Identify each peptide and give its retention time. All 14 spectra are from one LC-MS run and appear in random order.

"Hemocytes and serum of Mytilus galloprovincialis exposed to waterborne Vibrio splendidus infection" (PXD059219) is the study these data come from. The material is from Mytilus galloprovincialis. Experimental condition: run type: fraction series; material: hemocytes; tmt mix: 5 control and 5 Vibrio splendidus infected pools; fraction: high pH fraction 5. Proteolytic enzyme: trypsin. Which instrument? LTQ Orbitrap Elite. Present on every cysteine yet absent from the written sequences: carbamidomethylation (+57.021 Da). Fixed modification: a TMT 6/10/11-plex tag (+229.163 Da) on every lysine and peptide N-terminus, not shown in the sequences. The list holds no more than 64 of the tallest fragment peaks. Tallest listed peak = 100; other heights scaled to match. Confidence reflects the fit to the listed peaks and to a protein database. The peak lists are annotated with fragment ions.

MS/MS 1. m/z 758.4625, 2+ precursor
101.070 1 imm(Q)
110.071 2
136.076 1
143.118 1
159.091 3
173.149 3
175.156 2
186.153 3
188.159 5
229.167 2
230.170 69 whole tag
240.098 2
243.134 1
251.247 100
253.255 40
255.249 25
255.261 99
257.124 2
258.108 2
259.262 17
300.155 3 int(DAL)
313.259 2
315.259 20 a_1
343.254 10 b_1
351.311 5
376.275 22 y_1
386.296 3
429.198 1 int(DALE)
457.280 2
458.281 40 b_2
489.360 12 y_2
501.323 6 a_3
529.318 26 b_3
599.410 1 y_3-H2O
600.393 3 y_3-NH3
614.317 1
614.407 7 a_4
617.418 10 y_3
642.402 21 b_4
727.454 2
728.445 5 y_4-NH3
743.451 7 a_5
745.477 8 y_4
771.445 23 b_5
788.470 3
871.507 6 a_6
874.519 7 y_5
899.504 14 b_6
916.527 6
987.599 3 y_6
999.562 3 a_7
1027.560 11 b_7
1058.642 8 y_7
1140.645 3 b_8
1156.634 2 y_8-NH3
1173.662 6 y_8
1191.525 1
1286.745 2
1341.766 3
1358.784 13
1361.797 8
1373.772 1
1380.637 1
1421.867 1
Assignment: IDALEQQLK [almost certain, 99%]
Eluted at 130.9 min

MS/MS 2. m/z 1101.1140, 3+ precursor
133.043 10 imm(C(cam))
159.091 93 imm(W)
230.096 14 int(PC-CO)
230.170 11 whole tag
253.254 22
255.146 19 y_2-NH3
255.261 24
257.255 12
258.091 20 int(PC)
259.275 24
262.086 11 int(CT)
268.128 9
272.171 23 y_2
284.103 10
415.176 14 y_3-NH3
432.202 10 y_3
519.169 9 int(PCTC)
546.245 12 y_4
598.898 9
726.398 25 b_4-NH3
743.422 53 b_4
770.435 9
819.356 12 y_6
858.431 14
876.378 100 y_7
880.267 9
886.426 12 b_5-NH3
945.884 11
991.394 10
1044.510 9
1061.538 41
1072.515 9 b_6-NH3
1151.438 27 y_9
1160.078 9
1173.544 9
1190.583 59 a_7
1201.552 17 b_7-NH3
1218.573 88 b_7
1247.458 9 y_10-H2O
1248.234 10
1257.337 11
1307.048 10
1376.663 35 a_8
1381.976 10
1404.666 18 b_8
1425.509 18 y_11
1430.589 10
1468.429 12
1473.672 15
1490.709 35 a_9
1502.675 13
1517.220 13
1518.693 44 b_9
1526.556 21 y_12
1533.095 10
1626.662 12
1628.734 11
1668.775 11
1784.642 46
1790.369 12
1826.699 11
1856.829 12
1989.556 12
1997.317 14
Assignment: LREDCWEWNPCTCNCDGSWNCPR [almost certain, 99%]
Eluted at 129.9 min

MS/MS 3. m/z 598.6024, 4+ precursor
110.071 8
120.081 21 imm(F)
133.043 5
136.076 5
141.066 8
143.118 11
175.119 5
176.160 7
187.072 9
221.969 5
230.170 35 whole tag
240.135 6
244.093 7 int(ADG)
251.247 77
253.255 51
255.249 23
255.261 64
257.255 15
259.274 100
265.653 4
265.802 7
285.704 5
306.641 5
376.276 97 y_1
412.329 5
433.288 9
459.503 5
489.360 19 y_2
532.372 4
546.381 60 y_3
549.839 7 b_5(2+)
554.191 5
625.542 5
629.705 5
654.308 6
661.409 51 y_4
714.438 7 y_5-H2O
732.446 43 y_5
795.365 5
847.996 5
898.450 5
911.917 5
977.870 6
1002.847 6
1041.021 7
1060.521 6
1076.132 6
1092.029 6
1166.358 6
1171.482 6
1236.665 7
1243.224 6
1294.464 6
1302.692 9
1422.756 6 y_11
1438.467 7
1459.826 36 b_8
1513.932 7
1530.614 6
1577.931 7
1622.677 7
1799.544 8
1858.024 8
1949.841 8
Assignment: RKEPEVFDTVADGLK [almost certain, 99%]
Eluted at 109.0 min

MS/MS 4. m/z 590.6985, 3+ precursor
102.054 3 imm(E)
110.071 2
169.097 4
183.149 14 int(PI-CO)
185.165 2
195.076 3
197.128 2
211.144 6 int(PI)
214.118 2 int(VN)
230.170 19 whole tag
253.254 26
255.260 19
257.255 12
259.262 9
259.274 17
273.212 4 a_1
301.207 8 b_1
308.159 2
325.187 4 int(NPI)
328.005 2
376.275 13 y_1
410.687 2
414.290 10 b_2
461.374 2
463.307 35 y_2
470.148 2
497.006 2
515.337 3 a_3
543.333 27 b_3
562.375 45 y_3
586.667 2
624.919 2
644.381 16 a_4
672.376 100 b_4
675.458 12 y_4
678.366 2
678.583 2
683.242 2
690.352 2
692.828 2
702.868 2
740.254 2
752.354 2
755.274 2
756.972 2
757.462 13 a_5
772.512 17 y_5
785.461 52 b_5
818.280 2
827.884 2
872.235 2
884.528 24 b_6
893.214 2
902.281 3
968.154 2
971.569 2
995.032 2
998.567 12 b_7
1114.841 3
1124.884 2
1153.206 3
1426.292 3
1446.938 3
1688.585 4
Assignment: ALEEIVNPIVSK [almost certain, 99%]
Eluted at 149.8 min

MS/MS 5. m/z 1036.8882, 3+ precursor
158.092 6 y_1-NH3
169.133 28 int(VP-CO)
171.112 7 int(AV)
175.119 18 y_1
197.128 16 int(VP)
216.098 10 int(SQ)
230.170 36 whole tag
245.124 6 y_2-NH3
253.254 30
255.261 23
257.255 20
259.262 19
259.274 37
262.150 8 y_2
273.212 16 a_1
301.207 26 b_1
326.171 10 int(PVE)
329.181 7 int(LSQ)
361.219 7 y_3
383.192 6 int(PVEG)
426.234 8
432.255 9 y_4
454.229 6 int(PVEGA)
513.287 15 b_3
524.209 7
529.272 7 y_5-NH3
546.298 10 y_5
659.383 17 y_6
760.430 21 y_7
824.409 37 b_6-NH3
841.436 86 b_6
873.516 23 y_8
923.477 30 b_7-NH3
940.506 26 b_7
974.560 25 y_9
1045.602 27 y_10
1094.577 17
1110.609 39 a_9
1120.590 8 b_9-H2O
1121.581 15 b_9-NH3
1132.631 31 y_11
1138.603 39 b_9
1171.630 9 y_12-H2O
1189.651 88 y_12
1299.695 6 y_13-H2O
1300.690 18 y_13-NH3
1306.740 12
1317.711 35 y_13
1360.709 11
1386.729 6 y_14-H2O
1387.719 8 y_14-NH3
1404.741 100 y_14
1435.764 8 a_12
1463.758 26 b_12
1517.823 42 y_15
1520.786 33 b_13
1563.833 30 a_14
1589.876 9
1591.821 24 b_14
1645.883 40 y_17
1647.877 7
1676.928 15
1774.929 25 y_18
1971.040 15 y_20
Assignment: APDRGDVPTPVEGALSQGSATLTLNAVSR [almost certain, 99%]
Eluted at 136.0 min

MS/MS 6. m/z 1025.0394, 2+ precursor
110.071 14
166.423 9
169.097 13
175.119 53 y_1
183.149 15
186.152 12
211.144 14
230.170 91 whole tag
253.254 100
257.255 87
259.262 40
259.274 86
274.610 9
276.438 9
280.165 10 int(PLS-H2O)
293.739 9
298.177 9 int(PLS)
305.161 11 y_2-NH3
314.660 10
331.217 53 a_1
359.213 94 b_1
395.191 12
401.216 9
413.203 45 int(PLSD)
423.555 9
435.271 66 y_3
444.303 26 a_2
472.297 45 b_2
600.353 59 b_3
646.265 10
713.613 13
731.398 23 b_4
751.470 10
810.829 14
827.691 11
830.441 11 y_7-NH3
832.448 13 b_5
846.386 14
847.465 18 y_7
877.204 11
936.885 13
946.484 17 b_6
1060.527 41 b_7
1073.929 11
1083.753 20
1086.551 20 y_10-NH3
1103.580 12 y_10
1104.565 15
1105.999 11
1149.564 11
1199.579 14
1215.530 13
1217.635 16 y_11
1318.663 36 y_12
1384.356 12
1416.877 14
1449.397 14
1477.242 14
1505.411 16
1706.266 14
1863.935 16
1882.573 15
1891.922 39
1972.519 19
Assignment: EIQMTNNAAPLSDIFR [almost certain, 99%]
Eluted at 155.6 min

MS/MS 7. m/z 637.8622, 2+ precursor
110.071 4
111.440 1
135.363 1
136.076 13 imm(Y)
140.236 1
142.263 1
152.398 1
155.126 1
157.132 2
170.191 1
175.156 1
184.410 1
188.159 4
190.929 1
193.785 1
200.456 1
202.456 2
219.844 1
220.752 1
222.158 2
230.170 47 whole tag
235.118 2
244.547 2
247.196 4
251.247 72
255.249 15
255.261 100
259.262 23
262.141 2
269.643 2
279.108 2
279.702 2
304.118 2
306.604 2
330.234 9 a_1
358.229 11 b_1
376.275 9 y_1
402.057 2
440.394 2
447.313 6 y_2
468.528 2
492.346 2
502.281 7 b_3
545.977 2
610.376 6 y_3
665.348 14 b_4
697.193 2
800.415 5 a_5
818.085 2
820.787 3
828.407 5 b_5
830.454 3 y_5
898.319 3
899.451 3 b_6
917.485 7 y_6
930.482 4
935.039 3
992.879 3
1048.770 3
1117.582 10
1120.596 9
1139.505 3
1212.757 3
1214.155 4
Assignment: QSGYYAK [almost certain, 99%]
Eluted at 63.1 min

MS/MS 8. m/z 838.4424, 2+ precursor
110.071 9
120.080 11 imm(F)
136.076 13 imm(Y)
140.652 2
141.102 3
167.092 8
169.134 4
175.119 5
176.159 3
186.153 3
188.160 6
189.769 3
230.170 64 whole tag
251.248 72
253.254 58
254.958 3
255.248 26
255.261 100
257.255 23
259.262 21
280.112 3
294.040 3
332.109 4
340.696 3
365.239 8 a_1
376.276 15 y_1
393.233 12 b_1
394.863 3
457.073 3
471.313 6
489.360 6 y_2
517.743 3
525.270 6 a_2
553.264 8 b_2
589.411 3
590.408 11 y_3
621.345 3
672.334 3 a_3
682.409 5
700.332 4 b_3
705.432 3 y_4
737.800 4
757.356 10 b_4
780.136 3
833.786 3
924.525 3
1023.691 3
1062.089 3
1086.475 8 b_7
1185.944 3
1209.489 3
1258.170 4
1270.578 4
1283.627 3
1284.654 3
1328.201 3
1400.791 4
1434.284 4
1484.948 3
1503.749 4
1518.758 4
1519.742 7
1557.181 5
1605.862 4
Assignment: YCFGVDDTLK [almost certain, 99%]
Eluted at 127.5 min

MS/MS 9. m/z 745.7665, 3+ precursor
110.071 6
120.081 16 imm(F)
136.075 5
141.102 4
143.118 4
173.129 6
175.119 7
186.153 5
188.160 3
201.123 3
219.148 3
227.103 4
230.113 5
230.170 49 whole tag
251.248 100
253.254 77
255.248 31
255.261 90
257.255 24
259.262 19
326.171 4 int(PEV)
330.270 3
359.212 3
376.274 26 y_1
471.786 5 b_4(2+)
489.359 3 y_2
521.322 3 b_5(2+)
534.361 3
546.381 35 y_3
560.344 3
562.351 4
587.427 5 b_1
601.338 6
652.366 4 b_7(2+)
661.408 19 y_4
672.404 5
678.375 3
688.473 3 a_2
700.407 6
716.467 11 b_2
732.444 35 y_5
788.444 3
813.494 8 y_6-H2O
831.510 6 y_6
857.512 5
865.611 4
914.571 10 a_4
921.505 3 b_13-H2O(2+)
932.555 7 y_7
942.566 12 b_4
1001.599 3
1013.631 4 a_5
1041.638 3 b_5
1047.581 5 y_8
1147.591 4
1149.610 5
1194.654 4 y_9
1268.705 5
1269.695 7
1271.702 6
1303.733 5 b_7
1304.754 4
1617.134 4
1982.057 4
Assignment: KEPEVFDTVADGLK [almost certain, 99%]
Eluted at 127.6 min

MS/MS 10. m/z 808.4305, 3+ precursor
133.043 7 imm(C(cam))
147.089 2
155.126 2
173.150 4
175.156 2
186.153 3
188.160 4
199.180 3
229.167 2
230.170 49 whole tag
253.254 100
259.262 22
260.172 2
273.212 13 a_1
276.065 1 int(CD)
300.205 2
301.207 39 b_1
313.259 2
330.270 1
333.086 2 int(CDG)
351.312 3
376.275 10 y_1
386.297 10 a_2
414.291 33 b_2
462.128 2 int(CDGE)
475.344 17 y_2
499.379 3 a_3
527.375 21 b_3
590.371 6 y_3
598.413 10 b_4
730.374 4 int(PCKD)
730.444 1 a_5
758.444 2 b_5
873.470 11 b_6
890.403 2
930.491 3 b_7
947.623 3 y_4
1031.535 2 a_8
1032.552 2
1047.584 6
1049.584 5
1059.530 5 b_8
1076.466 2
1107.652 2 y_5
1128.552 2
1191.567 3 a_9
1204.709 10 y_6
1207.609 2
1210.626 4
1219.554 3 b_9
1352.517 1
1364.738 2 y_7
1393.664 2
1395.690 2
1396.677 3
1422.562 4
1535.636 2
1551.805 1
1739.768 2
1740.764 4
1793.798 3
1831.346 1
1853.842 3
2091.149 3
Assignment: AIIACDGECPCKDVK [almost certain, 99%]
Eluted at 94.4 min

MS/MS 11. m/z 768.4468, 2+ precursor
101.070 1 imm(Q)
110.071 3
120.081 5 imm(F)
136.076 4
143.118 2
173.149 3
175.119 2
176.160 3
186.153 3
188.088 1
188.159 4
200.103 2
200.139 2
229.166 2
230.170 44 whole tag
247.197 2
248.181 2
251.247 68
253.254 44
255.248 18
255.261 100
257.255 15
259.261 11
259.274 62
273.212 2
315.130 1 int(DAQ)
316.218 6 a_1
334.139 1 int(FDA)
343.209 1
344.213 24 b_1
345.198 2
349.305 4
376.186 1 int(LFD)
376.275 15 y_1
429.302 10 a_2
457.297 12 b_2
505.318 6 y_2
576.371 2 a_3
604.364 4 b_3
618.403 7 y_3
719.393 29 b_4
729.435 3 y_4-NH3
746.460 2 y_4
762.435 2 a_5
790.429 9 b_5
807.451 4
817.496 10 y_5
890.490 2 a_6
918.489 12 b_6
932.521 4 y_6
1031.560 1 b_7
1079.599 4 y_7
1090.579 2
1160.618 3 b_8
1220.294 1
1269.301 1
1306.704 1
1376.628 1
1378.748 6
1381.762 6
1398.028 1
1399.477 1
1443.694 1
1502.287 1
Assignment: NLFDAQLEK [almost certain, 99%]
Eluted at 126.0 min

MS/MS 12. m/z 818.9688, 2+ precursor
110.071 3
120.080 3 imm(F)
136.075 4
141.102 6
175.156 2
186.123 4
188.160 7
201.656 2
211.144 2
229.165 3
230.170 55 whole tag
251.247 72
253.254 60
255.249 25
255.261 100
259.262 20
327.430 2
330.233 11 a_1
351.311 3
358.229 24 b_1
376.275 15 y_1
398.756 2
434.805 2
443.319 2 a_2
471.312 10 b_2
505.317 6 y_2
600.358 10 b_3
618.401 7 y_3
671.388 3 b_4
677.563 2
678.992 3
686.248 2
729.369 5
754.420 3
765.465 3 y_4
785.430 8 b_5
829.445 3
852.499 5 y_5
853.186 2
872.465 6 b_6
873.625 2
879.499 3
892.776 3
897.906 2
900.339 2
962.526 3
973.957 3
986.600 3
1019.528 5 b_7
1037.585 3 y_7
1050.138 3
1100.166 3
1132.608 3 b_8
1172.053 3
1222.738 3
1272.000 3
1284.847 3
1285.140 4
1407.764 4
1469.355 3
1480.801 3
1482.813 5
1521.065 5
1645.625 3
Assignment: QLEANSFLEK [almost certain, 99%]
Eluted at 121.1 min

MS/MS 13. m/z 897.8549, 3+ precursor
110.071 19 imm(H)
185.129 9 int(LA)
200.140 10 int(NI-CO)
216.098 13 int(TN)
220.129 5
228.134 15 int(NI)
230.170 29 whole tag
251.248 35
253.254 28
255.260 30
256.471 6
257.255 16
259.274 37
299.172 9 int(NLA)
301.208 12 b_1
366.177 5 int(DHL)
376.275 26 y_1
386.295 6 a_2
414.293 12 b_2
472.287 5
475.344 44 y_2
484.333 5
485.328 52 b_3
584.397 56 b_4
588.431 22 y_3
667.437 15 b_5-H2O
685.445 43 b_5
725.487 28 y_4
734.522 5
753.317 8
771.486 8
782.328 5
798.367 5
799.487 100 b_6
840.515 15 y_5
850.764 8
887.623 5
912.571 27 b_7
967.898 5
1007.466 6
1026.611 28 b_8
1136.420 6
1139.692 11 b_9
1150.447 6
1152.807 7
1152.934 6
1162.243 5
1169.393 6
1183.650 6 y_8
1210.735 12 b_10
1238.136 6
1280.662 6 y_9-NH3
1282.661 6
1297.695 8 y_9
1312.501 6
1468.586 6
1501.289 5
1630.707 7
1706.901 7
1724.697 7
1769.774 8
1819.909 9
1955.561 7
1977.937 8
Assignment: ALAVTNINLAIANDEVDHLVK [almost certain, 99%]
Eluted at 164.9 min

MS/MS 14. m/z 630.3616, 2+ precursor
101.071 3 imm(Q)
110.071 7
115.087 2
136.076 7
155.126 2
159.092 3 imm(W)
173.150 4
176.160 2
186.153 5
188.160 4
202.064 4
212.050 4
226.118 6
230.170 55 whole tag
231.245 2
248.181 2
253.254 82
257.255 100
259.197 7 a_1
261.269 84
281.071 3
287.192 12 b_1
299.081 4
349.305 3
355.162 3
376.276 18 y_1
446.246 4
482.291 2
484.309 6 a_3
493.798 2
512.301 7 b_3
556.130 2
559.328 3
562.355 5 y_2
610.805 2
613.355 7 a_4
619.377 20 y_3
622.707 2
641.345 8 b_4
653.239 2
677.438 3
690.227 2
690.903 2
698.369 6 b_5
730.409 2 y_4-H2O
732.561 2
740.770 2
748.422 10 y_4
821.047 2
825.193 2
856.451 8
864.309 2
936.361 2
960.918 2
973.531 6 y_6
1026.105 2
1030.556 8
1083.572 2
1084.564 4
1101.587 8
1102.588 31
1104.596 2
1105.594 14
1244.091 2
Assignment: GPQEGWK [almost certain, 98%]
Eluted at 78.7 min